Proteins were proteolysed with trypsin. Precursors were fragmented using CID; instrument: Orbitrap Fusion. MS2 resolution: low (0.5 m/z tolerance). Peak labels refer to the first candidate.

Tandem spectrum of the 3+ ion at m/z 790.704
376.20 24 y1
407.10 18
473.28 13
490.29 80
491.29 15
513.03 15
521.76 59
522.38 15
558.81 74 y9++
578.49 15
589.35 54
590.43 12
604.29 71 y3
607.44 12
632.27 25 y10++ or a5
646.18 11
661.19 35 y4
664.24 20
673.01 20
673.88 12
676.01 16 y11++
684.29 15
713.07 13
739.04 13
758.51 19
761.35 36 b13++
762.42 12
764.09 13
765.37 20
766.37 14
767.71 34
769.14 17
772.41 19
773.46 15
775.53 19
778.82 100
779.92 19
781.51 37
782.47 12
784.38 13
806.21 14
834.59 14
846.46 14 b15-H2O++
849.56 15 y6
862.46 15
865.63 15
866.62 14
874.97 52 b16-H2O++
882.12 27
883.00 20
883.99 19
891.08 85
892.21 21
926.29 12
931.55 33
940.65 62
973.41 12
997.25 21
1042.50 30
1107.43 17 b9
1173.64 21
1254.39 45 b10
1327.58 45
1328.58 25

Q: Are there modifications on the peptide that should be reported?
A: Modified: yes (carbamidomethylation on C6 and a TMT 6/10/11-plex tag on K19).

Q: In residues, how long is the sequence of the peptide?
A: Residues: 19.

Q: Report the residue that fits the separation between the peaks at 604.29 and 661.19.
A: Peak-to-peak difference 56.90; matches glycine (G), residue mass 57.02.

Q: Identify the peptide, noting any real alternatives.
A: YFAYDC[Carbamidomethyl]EASFPGISTGPMK[TMT6plex]
How sure: very strong

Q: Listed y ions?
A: y1, y3, y4, y6, y9 and y11.